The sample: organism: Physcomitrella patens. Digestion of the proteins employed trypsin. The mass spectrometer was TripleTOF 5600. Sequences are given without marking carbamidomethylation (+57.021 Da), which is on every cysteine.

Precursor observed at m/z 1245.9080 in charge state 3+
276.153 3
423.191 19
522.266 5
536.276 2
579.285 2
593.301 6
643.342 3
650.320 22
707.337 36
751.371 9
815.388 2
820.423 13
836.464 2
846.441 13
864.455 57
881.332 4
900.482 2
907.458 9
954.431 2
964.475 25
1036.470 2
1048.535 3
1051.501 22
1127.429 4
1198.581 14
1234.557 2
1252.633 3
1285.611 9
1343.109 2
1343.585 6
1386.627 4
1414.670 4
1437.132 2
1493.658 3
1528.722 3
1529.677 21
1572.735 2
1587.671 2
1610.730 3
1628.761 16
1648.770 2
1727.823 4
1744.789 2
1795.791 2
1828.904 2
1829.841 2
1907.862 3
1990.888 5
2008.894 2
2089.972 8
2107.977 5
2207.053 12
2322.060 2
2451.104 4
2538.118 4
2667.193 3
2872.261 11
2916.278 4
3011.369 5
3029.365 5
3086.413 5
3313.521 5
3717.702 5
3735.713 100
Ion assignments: none made
Suggested sequence: none found
Neutral mass: 3734.702 Da